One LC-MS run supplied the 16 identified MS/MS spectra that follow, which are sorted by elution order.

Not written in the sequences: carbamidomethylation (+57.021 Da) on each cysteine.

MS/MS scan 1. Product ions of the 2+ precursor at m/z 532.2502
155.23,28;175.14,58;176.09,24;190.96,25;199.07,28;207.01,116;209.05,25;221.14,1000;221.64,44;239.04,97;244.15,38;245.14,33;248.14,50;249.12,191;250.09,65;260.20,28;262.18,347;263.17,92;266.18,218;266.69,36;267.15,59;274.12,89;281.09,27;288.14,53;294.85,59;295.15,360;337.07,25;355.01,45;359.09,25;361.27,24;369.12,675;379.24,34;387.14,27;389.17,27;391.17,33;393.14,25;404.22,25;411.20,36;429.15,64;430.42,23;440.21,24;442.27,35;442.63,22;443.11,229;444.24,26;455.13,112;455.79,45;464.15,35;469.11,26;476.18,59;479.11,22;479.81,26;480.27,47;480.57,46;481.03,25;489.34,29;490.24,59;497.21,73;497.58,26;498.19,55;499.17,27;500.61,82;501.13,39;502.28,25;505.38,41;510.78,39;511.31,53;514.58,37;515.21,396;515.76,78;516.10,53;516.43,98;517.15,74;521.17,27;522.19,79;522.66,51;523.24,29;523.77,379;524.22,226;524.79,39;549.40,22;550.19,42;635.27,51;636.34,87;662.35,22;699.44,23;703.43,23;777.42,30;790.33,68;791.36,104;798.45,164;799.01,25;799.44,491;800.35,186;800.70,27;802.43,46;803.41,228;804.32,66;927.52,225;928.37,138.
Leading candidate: HQYIMESR 99%
Ion assignments: 175.14 [y1] | 248.14 [b2-H2O] | 249.12 [b2-NH3] | 262.18 [y2] | 266.18 [b2] | 391.17 [y3] | 411.20 [b3-H2O] | 429.15 [b3] | 522.19 [y4] | 635.27 [y5] | 798.45 [y6] | 802.43 [b6]

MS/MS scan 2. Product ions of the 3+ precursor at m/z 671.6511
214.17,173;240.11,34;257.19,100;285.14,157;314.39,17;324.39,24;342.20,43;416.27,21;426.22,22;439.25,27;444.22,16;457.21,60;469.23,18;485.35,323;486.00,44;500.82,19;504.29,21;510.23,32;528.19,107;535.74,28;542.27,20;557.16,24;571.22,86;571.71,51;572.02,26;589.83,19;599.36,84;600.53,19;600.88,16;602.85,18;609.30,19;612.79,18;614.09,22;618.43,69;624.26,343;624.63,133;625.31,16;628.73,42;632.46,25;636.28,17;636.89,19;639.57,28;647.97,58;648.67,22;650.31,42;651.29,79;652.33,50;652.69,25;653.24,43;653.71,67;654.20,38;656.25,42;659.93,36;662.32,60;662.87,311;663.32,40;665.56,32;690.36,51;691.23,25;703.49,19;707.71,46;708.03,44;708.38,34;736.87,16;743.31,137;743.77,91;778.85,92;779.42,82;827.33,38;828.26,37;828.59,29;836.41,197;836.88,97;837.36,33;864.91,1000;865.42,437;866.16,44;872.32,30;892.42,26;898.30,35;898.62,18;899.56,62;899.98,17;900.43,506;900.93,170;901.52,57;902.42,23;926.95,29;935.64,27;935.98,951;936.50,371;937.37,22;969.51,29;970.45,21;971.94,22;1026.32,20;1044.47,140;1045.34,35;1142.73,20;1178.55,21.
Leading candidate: AAAAGDAAASDATPPDDEIKR 99%
Ion assignments: 214.17 [b3] | 257.19 [a4] | 285.14 [b4] | 342.20 [b5] | 416.27 [y3] | 439.25 [b6-H2O] | 457.21 [b6] | 485.35 [y8++] | 510.23 [b7-H2O] | 528.19 [b7] | 599.36 [b8] | 600.53 [b8 isotope] | 624.26 [y19+++] | 708.03 [y13++] | 743.31 [y14++] | 778.85 [y15++] | 836.41 [y16++] | 864.91 [y17++] | 900.43 [y18++] | 935.98 [y19++] | 969.51 [y8] | 970.45 [y8 isotope] | 1044.47 [b13] | 1045.34 [b13 isotope]

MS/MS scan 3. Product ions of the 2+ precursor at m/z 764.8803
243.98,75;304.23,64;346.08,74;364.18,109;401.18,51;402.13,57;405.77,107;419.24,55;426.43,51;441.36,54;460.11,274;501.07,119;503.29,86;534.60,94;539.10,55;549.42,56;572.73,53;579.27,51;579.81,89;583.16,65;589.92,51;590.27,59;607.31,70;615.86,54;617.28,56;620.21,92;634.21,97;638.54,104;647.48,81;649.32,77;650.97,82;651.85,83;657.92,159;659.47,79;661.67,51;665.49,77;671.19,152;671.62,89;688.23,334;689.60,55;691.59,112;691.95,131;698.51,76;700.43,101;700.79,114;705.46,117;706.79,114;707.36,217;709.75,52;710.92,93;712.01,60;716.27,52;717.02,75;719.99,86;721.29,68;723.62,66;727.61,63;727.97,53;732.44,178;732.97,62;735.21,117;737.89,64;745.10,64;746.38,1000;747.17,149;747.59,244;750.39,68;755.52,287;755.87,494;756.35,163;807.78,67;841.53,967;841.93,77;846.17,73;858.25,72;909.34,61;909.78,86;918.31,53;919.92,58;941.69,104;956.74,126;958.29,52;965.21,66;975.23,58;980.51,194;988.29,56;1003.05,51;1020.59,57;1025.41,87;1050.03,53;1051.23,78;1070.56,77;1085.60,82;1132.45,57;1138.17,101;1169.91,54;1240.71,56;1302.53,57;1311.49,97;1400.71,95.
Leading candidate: DISQEDPREVAAAK 99%
Ion assignments: 441.36 [y5-H2O] | 650.97 [y12++] | 671.19 [b6-NH3] | 688.23 [b6] | 691.95 [b13++] | 707.36 [y13++] | 755.87 [prec-H2O++] | 841.53 [y8] | 941.69 [b8] | 956.74 [y9] | 1070.56 [b9] | 1085.60 [y10] | 1240.71 [b11] | 1311.49 [b12]

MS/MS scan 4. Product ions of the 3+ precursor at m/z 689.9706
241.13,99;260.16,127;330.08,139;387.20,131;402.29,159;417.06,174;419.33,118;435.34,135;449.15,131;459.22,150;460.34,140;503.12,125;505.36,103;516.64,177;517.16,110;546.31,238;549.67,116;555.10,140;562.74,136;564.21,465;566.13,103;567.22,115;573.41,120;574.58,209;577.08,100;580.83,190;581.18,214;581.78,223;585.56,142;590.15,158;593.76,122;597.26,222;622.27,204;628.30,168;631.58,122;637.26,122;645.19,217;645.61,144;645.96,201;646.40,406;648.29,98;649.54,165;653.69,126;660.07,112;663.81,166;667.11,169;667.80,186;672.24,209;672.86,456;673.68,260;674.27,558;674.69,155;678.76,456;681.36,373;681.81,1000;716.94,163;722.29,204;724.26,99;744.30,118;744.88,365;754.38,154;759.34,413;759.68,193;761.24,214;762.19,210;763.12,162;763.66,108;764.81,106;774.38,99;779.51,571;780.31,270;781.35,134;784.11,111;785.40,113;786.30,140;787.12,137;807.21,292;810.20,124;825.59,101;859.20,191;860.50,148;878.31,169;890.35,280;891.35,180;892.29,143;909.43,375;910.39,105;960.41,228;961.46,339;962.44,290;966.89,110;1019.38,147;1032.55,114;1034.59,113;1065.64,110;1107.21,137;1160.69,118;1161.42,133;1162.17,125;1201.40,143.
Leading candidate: FLQQQDAEAEEGSADQSSK 90%
Ion assignments: 449.15 [y4] | 517.16 [b4] | 564.21 [y5] | 580.83 [b10++] | 628.30 [b5-NH3] | 645.19 [b5 or b11++] | 674.27 [b12++] | 722.29 [y7] | 779.51 [y8] | 960.41 [b8]

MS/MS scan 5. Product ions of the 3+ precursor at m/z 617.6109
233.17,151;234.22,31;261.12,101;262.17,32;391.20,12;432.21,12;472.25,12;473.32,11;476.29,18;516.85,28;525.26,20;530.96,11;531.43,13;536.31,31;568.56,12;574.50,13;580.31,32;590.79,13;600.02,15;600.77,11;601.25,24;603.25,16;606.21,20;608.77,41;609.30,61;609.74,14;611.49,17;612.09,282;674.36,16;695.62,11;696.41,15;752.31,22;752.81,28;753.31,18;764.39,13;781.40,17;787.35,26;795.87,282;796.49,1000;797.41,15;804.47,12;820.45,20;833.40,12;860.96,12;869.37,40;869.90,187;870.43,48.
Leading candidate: IFSNCM(ox)EEKYDAVTK 90%
Ion assignments: 233.17 [a2] | 261.12 [b2] | 795.87 [y13++] | 869.37 [y14++]

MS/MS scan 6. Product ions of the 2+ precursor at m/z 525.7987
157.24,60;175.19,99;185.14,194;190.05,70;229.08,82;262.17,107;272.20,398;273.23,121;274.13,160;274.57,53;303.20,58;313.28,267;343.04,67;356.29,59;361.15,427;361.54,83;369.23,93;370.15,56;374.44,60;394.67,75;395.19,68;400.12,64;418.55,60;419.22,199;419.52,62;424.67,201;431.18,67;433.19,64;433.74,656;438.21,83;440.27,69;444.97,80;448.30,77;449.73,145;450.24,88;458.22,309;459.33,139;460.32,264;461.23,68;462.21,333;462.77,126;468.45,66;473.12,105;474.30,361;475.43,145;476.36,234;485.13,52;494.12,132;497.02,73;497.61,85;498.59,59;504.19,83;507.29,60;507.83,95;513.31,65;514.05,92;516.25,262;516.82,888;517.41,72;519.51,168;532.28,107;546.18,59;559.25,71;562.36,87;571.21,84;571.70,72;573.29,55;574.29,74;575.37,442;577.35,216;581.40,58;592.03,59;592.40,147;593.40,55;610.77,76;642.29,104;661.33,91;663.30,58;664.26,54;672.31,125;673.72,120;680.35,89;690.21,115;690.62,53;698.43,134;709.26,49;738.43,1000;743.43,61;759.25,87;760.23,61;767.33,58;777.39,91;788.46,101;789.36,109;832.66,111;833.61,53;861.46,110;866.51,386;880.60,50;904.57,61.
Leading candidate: ALQYTISVR 99%
Ion assignments: 175.19 [y1] | 185.14 [b2] | 274.13 [y2] | 313.28 [b3] | 361.15 [y3] | 433.74 [y7++] | 448.30 [a4] | 458.22 [b4-H2O] | 474.30 [y4] | 475.43 [y4 isotope] | 476.36 [b4] | 516.82 [prec-H2O++] | 559.25 [b5-H2O] | 575.37 [y5] | 577.35 [b5] | 672.31 [b6-H2O] | 738.43 [y6] | 777.39 [b7] | 866.51 [y7]

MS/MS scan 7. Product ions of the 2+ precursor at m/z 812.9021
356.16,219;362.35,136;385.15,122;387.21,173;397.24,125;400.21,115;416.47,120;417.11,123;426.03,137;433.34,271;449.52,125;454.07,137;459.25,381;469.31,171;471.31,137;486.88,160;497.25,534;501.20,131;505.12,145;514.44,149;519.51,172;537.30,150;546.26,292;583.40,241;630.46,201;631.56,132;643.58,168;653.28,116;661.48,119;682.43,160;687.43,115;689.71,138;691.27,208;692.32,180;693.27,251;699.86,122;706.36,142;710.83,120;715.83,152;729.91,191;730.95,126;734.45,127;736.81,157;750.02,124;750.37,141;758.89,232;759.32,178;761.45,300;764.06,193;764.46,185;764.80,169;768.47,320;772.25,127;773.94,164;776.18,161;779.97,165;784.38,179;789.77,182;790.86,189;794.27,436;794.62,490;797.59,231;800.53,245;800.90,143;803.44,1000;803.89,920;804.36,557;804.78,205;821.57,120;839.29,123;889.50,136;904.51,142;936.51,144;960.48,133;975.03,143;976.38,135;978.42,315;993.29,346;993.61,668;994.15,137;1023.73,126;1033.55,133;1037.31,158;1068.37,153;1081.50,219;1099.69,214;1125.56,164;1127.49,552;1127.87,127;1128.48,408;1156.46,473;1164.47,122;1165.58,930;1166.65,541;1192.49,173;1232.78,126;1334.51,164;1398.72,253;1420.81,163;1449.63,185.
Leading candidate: LIELYGDGATSADATK 99%
Ion assignments: 356.16 [b3] | 417.11 [y4-NH3] | 469.31 [b4] | 497.25 [y11++] | 505.12 [y5] | 693.27 [y7] | 699.86 [y14++] | 764.46 [y8] | 803.89 [prec-H2O++] | 936.51 [y10] | 993.61 [y11] | 1033.55 [b10] | 1156.46 [y12] | 1398.72 [y14]

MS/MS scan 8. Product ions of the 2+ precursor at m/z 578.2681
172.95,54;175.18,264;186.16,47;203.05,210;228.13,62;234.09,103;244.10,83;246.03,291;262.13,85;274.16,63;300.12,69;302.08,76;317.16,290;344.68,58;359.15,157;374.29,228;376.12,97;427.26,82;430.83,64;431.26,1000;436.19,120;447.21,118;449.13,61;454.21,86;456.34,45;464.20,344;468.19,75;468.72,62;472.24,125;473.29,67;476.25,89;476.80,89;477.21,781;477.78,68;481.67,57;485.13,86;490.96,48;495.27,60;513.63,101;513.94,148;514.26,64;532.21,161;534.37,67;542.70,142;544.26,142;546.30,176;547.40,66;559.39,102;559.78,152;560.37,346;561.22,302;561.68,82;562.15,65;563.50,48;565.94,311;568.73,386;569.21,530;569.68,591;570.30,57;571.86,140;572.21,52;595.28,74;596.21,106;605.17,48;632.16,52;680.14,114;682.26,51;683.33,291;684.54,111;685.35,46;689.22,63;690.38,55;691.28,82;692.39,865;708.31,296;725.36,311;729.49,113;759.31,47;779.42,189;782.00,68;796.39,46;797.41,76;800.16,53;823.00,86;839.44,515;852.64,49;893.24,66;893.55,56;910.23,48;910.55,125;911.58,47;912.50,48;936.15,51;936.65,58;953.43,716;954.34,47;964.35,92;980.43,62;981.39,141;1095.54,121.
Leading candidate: AMNFNFGQAR 99%
Ion assignments: 175.18 [y1] | 203.05 [b2] | 228.13 [y2-H2O] | 246.03 [y2] | 300.12 [b3-NH3] | 317.16 [b3] | 374.29 [y3] | 431.26 [y4] | 436.19 [a4] | 447.21 [b4-NH3] | 464.20 [b4] | 477.21 [y8++] | 542.70 [y9++] | 569.68 [prec-H2O++] | 692.39 [y6] | 708.31 [b6-NH3] | 725.36 [b6] | 839.44 [y7] | 910.55 [b8] | 911.58 [b8 isotope] | 953.43 [y8] | 954.34 [y8 isotope] | 964.35 [b9-NH3] | 981.39 [b9]

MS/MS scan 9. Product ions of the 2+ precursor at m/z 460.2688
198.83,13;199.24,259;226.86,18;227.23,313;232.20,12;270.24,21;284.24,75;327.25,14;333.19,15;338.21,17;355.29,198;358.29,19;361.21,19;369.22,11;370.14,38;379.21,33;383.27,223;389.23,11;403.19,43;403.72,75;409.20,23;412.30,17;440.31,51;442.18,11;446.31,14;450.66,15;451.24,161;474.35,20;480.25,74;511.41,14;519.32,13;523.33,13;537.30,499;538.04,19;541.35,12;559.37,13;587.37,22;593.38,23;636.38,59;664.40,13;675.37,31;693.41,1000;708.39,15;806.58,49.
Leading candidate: AALALAFSR 90%
Ion assignments: 409.20 [y3] | 440.31 [b5] | 451.24 [prec-H2O++] | 480.25 [y4] | 593.38 [y5]

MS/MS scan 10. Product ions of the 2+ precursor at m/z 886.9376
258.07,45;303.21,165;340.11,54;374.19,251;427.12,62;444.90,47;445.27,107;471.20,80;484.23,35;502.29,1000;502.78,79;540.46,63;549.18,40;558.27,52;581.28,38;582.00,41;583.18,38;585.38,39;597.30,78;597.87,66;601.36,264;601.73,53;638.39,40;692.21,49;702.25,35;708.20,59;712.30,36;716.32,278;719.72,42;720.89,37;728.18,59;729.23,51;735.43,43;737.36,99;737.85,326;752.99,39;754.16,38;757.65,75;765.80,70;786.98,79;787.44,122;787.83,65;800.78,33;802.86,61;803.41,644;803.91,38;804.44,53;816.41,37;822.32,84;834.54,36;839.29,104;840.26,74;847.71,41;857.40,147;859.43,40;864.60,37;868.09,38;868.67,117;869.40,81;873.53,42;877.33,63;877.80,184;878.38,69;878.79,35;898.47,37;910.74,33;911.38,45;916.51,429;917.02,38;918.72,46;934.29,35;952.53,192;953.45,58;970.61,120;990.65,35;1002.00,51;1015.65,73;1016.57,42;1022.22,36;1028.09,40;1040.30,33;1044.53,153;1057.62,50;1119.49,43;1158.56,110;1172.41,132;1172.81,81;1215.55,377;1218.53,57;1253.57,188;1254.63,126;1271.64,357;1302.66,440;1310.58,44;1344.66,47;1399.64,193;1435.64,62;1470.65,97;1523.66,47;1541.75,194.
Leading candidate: ELDLSGNQLSDVGAAAGR 99%
Ion assignments: 303.21 [y3] | 340.11 [b3-H2O] | 374.19 [y4] | 445.27 [y5] | 471.20 [b4] | 484.23 [y6-H2O] | 502.29 [y6] | 558.27 [b5] | 597.30 [b6-H2O] | 601.36 [y7] | 712.30 [b7-NH3] | 716.32 [y8] | 803.41 [y9] | 822.32 [y17++] | 839.29 [b8-H2O] | 857.40 [b8] | 877.80 [prec-H2O++] | 898.47 [y10-H2O] | 916.51 [y10] | 952.53 [b9-H2O] | 970.61 [b9] | 1044.53 [y11] | 1057.62 [b10] | 1158.56 [y12] | 1172.41 [b11] | 1215.55 [y13] | 1253.57 [b12-H2O] | 1271.64 [b12] | 1302.66 [y14] | 1310.58 [b13-H2O] | 1399.64 [b14] | 1470.65 [b15] | 1523.66 [b16-H2O] | 1541.75 [b16]

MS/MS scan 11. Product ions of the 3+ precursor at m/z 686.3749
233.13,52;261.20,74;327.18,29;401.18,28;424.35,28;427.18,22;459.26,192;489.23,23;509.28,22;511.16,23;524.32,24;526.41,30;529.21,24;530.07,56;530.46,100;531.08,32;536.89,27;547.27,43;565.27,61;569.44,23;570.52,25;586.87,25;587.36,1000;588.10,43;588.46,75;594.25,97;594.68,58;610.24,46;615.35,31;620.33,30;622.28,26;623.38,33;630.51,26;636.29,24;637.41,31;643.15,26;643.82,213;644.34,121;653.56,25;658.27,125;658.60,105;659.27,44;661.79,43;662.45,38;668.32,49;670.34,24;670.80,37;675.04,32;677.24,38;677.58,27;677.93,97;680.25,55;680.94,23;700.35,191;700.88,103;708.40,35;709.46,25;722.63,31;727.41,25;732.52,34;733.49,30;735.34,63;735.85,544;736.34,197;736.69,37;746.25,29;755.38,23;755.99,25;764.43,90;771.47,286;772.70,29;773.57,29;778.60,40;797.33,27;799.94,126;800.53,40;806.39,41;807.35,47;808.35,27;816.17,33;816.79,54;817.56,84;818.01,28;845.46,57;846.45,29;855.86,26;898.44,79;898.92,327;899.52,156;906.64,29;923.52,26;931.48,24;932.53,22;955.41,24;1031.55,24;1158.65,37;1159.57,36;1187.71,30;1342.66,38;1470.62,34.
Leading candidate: GFCTVKPIVNAVIAGAPASGK 90%
Ion assignments: 459.26 [y5] | 530.46 [y6] | 547.27 [b5-H2O] | 565.27 [b5] | 587.36 [y7] | 594.25 [b11++] | 643.82 [b12++] | 658.27 [y8] | 700.35 [b13++] | 735.85 [b14++] | 764.43 [b15++] | 771.47 [y9] | 799.94 [b16++] | 1187.71 [b11]

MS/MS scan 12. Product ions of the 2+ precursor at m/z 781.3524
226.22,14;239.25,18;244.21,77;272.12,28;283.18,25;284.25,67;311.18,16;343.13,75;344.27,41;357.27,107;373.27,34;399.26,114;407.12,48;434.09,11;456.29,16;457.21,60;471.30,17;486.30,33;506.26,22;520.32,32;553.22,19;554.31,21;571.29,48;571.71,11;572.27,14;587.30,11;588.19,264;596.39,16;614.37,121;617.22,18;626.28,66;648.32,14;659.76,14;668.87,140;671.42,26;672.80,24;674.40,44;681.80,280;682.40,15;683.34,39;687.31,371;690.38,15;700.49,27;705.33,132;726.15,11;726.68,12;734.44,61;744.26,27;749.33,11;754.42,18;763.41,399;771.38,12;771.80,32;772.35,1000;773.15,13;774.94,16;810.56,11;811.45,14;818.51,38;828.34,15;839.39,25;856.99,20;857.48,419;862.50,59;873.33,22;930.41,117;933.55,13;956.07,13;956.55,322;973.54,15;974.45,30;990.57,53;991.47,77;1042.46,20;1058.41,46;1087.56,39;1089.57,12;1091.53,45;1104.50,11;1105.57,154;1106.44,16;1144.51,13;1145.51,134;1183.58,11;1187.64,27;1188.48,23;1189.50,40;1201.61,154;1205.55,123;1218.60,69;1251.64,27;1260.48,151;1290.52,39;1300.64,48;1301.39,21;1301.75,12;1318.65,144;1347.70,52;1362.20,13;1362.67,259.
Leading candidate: YFCTGDIGQFTPR 99%
Ion assignments: 272.12 [y2] | 283.18 [a2] | 373.27 [y3] | 520.32 [y4] | 554.31 [b4-H2O] | 626.28 [y11++] | 705.33 [y6] | 744.26 [b6] | 772.35 [prec-H2O++] | 818.51 [y7] | 839.39 [b7-H2O] | 857.48 [b7] | 990.57 [y9] | 1091.53 [y10] | 1189.50 [b10] | 1251.64 [y11] | 1290.52 [b11]

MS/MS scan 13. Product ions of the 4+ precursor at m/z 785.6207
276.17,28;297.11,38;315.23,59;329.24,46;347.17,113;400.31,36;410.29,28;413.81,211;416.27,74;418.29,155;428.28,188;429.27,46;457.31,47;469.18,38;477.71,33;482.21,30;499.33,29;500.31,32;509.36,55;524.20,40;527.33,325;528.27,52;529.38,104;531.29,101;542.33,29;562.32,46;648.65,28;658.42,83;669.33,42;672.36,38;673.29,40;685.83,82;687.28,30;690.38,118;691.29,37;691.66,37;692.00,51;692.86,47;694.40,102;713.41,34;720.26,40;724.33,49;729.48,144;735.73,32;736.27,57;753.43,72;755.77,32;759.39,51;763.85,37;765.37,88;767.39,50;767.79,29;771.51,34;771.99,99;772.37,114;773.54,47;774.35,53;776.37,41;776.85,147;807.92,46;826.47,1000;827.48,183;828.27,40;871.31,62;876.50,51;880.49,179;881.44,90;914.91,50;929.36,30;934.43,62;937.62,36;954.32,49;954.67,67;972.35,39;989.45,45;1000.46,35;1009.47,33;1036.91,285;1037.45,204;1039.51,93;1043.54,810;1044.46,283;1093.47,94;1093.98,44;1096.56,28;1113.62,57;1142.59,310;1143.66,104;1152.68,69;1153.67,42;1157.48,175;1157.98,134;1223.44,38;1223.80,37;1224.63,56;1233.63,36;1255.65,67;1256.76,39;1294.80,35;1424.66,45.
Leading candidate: ANDADNKKDDDGNGLADVDELQPAELLQR 99%
Ion assignments: 413.81 [y7++] | 416.27 [y3] | 529.38 [y4] | 658.42 [y5] | 729.48 [y6 or b7] | 772.37 [b15++ or b22+++] | 807.92 [b16++] | 826.47 [y7] | 827.48 [y7 isotope] | 914.91 [b18++] | 954.67 [y8] | 1036.91 [b20++] | 1093.47 [b21++] | 1157.48 [b22++]

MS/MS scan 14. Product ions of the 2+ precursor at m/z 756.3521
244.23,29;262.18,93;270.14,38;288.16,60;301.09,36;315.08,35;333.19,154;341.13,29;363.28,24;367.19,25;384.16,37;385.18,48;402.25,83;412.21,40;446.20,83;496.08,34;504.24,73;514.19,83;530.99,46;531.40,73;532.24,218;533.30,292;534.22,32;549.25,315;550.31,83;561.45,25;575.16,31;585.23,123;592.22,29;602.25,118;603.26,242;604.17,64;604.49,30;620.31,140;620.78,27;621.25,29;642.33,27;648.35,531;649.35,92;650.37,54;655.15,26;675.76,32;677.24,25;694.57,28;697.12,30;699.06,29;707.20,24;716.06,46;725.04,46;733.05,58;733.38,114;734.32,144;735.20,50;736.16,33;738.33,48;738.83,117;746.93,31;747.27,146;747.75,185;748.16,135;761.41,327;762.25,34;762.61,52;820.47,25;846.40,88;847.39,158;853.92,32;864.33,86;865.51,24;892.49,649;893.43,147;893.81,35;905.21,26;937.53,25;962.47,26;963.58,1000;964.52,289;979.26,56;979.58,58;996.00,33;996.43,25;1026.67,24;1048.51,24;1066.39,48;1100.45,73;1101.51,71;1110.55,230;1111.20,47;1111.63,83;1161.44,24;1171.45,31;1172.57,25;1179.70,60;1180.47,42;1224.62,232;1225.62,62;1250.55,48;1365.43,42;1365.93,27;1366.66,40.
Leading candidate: TGENFAMLDSLADK 99%
Ion assignments: 244.23 [y2-H2O] | 262.18 [y2] | 270.14 [b3-H2O] | 288.16 [b3] | 333.19 [y3] | 384.16 [b4-H2O] | 385.18 [b4-NH3] | 402.25 [b4] | 446.20 [y4] | 532.24 [b5-NH3] | 533.30 [y5] | 534.22 [y5 isotope] | 549.25 [b5] | 550.31 [b5 isotope] | 592.22 [a6] | 602.25 [b6-H2O] | 603.26 [b6-NH3] | 604.17 [b6-NH3 isotope] | 620.31 [b6] | 648.35 [y6] | 649.35 [y6 isotope] | 733.38 [b7-H2O] | 734.32 [b7-NH3] | 735.20 [b7-NH3 isotope] | 747.27 [prec-H2O++] | 761.41 [y7] | 762.25 [y7 isotope] | 846.40 [b8-H2O] | 847.39 [b8-NH3] | 864.33 [b8] | 865.51 [b8 isotope] | 892.49 [y8] | 893.43 [y8 isotope] | 962.47 [b9-NH3] | 963.58 [y9] | 964.52 [y9 isotope] | 979.58 [b9] | 1048.51 [b10-H2O] | 1066.39 [b10] | 1110.55 [y10] | 1179.70 [b11] | 1224.62 [y11] | 1225.62 [y11 isotope] | 1250.55 [b12]

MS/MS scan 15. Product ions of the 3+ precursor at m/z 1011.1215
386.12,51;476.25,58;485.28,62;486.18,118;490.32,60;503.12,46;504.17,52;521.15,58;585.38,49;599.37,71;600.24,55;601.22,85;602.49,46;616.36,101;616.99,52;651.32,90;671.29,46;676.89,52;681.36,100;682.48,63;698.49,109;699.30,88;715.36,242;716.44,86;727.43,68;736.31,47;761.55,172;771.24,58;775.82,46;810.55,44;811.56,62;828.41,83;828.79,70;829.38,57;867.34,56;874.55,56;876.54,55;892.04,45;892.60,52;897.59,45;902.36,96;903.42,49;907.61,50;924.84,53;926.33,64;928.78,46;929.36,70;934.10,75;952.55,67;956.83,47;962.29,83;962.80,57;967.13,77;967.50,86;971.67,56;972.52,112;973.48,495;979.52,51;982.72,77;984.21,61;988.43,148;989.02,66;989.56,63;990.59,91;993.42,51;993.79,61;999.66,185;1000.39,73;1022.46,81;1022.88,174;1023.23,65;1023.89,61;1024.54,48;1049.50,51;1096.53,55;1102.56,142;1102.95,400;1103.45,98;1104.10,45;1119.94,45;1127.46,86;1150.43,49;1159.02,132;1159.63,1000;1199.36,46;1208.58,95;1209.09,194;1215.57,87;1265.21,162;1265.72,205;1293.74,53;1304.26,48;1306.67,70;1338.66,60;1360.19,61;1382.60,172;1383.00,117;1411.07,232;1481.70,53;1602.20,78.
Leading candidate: NPGSM(ox)LVLCPQSCGVCHDLEGTLKDEV 90%
Ion assignments: 485.28 [b5-H2O] | 486.18 [b5-NH3] | 490.32 [y4] | 503.12 [b5] | 585.38 [y5-H2O] | 616.36 [b6] | 698.49 [b7-NH3] | 715.36 [b7] | 716.44 [b7 isotope] | 761.55 [y7] | 810.55 [b8-H2O] | 828.41 [b8] | 972.52 [b26+++] | 973.48 [y26+++] | 988.43 [b9] | 1022.88 [y18++] | 1102.95 [y19++] | 1127.46 [b20-NH3++ or b20-H2O++] | 1159.02 [y20++] | 1208.58 [y21++] | 1265.21 [y22++] | 1338.66 [y23++] | 1382.60 [y24++] | 1411.07 [y25++]

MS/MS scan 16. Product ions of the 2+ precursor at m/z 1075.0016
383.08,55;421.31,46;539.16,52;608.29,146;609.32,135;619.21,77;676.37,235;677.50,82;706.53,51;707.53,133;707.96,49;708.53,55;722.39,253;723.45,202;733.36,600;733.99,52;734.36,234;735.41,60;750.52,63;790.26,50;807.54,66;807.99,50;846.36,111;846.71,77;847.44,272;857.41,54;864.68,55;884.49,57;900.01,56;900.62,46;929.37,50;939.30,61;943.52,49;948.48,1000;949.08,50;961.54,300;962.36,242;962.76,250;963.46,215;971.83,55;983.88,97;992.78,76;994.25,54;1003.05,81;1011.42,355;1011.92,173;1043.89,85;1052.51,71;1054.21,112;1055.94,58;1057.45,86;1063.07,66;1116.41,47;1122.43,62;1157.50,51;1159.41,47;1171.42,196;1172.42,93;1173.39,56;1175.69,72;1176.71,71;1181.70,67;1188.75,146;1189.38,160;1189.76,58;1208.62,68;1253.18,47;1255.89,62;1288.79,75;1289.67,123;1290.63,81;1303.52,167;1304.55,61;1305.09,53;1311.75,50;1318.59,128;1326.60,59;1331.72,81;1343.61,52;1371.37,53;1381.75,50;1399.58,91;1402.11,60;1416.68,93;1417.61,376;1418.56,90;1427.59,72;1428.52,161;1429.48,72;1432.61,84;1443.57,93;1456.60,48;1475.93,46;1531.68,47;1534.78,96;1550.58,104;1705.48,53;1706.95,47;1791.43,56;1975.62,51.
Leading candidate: GAPFADCIENIDIGGPTM(ox)VR 99%
Ion assignments: 421.31 [y3] | 619.21 [y5] | 676.37 [y6] | 677.50 [y6 isotope] | 733.36 [y7] | 846.36 [y8] | 961.54 [y9 or b9] | 1011.42 [y18++] | 1057.45 [b10-H2O] | 1188.75 [y11] | 1303.52 [b12] | 1304.55 [b12 isotope] | 1399.58 [b13-NH3] | 1416.68 [b13] | 1456.60 [b14-NH3]

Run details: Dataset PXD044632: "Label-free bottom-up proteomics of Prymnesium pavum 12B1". The sample material stems from Prymnesium parvum. Recorded for this sample: strain: 12B1; material: lyophilized cell pellet; extract: tryptic peptides (urea/SDS lysate). Protein cleavage by trypsin. Acquired on Orbitrap Fusion with CID. Fragments were measured at unit resolution, so match them within 0.5 m/z.